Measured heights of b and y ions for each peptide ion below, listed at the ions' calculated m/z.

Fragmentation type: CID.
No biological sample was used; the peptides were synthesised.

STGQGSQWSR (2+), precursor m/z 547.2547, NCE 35
175.119 Th, 60 <y1>
189.087 Th, 150 <b2>
246.108 Th, 10 <b3>
262.151 Th, 230 <y2>
332.164 Th, 10 <y5++>
374.167 Th, 210 <b4>
424.704 Th, 190 <y7++>
431.188 Th, 70 <b5>
448.230 Th, 340 <y3>
453.215 Th, 919 <y8++>
503.739 Th, 130 <y9++>
518.221 Th, 70 <b6>
576.289 Th, 210 <y4>
646.279 Th, 90 <b7>
663.321 Th, 280 <y5>
720.342 Th, 999 <y6>
832.358 Th, 110 <b8>
848.401 Th, 110 <y7>
905.422 Th, 480 <y8>
919.390 Th, 90 <b9>

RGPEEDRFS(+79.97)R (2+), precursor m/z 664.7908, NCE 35
214.130 Th, 20 <b2>
342.117 Th, 20 <y2>
342.651 Th, 20 <b6++>
380.661 Th, 10 <y5++>
420.702 Th, 30 <b7++>
440.225 Th, 290 <b4>
445.182 Th, 10 <y6++>
489.186 Th, 30 <y3>
494.236 Th, 210 <b8++>
509.703 Th, 50 <y7++>
558.229 Th, 40 <y8++>
569.268 Th, 330 <b5>
577.735 Th, 90 <b9++>
586.740 Th, 999 <y9++>
645.287 Th, 589 <y4>
684.295 Th, 819 <b6>
760.314 Th, 330 <y5>
840.396 Th, 70 <b7>
889.356 Th, 90 <y6>
987.464 Th, 160 <b8>
1154.463 Th, 30 <b9>
1172.473 Th, 40 <y9>

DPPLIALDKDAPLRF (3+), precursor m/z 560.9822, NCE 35
213.087 Th, 30 <b2>
266.666 Th, 20 <y4++>
423.224 Th, 20 <b4>
532.324 Th, 60 <y4>
536.308 Th, 10 <b5>
537.801 Th, 10 <y9++>
539.793 Th, 20 <b10++>
573.319 Th, 40 <y10++>
575.311 Th, 30 <b11++>
603.361 Th, 20 <y5>
629.861 Th, 40 <y11++>
686.403 Th, 30 <y12++>
718.388 Th, 20 <y6>
734.930 Th, 999 <y13++>

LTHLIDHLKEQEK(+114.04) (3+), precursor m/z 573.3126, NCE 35
215.139 Th, 41 <b2>
261.156 Th, 113 <y1>
347.200 Th, 31 <b6++>
352.198 Th, 62 <b3>
390.198 Th, 21 <y2>
415.730 Th, 62 <b7++>
444.743 Th, 31 <y6++>
465.282 Th, 72 <b4>
472.272 Th, 82 <b8++>
513.272 Th, 154 <y7++>
518.257 Th, 51 <y3>
536.319 Th, 124 <b9++>
578.366 Th, 21 <b5>
600.840 Th, 41 <b10++>
627.328 Th, 113 <y9++>
647.299 Th, 41 <y4>
664.870 Th, 62 <b11++>
683.870 Th, 175 <y10++>
693.393 Th, 72 <b6>
729.391 Th, 226 <b12++>
752.399 Th, 999 <y11++>
775.394 Th, 82 <y5>
802.923 Th, 185 <y12++>
830.452 Th, 72 <b7>
888.479 Th, 41 <y6>
943.536 Th, 21 <b8>

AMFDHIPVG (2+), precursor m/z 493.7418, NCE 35
175.108 Th, 70 <y2>
203.085 Th, 70 <b2>
272.160 Th, 130 <y3>
350.153 Th, 20 <b3>
385.245 Th, 30 <y4>
392.703 Th, 90 <y7++>
406.692 Th, 509 <b7++>
456.226 Th, 999 <b8++>
458.223 Th, 30 <y8++>
465.180 Th, 40 <b4>
602.239 Th, 20 <b5>
637.330 Th, 30 <y6>
715.323 Th, 240 <b6>
784.399 Th, 250 <y7>
812.376 Th, 40 <b7>
911.444 Th, 20 <b8>

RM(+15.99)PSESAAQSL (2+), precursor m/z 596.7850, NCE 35
219.134 Th, 150 <y2>
304.144 Th, 80 <b2>
347.193 Th, 70 <y3>
418.230 Th, 50 <y4>
423.692 Th, 190 <b8++>
488.229 Th, 390 <b4>
489.267 Th, 70 <y5>
531.238 Th, 999 <b10++>
576.299 Th, 50 <y6>
617.271 Th, 70 <b5>
704.303 Th, 70 <b6>
705.341 Th, 30 <y7>
775.340 Th, 220 <b7>
846.377 Th, 250 <b8>
889.426 Th, 50 <y9>
974.436 Th, 420 <b9>

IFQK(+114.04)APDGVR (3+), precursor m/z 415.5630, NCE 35
261.160 Th, 160 <b2>
272.148 Th, 799 <y5++>
307.666 Th, 100 <y6++>
316.182 Th, 20 <b4++>
331.209 Th, 80 <y3>
351.700 Th, 639 <b5++>
389.218 Th, 120 <b3>
400.227 Th, 60 <b6++>
428.735 Th, 110 <y7++>
446.236 Th, 90 <y4>
457.740 Th, 20 <b7++>
492.765 Th, 300 <y8++>
543.289 Th, 999 <y5>
566.299 Th, 170 <y9++>
614.326 Th, 30 <y6>
631.356 Th, 30 <b4>
702.393 Th, 230 <b5>

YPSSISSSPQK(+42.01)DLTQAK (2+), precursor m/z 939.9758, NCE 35
346.208 Th, 30 <y3>
348.155 Th, 40 <b3>
435.187 Th, 40 <b4>
447.256 Th, 120 <y4>
487.269 Th, 20 <y8++>
535.796 Th, 20 <y9++>
548.271 Th, 130 <b5>
560.340 Th, 210 <y5>
579.312 Th, 20 <y10++>
602.796 Th, 20 <b11++>
622.828 Th, 10 <y11++>
635.304 Th, 80 <b6>
660.309 Th, 30 <b12++>
666.344 Th, 20 <y12++>
675.367 Th, 170 <y6>
716.851 Th, 10 <b13++>
722.336 Th, 50 <b7>
766.402 Th, 10 <y14++>
767.375 Th, 40 <b14++>
809.368 Th, 130 <b8>
809.918 Th, 90 <y15++>
831.404 Th, 10 <b15++>
845.473 Th, 90 <y7>
858.444 Th, 300 <y16++>
866.923 Th, 60 <b16++>
906.420 Th, 10 <b9>
973.531 Th, 30 <y8>
1034.479 Th, 50 <b10>
1070.584 Th, 999 <y9>
1157.616 Th, 450 <y10>
1204.584 Th, 60 <b11>
1244.648 Th, 420 <y11>
1319.611 Th, 180 <b12>
1331.680 Th, 889 <y12>
1432.695 Th, 40 <b13>
1444.764 Th, 120 <y13>
1531.796 Th, 80 <y14>
1533.743 Th, 50 <b14>
1618.828 Th, 80 <y15>
1661.802 Th, 50 <b15>
1715.881 Th, 10 <y16>
1732.839 Th, 30 <b16>

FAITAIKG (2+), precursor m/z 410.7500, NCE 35
204.134 Th, 70 <y2>
219.113 Th, 529 <b2>
301.697 Th, 90 <y6++>
317.218 Th, 80 <y3>
332.197 Th, 170 <b3>
337.216 Th, 20 <y7++>
373.234 Th, 170 <b7++>
388.255 Th, 180 <y4>
433.245 Th, 60 <b4>
489.303 Th, 569 <y5>
504.282 Th, 90 <b5>
602.387 Th, 999 <y6>
617.366 Th, 130 <b6>
673.424 Th, 80 <y7>